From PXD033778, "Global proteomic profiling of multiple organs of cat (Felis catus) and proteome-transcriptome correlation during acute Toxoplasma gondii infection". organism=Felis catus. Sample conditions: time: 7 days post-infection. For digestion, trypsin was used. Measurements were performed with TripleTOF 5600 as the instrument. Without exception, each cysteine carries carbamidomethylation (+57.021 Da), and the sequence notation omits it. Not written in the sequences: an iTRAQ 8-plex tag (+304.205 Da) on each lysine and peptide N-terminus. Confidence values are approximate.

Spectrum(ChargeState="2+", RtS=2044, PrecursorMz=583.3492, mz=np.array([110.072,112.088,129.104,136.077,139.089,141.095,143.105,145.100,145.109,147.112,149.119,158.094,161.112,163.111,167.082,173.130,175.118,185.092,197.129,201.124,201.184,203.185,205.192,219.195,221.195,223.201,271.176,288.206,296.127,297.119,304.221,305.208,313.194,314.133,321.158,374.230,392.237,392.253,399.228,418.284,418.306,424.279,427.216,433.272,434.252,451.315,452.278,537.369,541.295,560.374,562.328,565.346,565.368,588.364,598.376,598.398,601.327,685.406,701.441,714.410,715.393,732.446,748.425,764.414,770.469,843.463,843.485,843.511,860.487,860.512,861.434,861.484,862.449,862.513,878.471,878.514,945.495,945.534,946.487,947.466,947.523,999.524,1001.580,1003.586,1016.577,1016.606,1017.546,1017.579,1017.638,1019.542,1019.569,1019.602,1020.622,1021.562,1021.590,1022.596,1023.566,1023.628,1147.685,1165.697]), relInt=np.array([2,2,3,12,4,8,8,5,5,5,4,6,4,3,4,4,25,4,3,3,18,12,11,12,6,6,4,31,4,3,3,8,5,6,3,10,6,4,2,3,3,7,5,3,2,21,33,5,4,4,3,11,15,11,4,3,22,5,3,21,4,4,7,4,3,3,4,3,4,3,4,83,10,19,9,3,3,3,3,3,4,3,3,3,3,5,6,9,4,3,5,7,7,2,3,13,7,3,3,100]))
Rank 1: FLPSELR
Chance of being right: 0.90
Other contenders: none
Error: +2.5 ppm; Intensity explained: 23%; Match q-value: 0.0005; Source protein: Talin 1 (TLN1, A0ABI7X3Y4); Protein positions: 2549-2555; Species: Felis catus; Neutral mass: 1164.684 Da; Order not fixed by the main ion series: P3-E5
Matched peaks: 158.094 (y1-NH3) | 175.118 (y1) | 271.176 (y2-NH3) | 288.206 (y2) | 314.133 (internal PSE) | 399.228 (y3-H2O) | 424.279 (a1) | 427.216 (internal LPSE) | 452.278 (b1) | 537.369 (a2) | 565.368 (b2) | 601.327 (y5) | 714.410 (y6) | 860.487 (b5-H2O)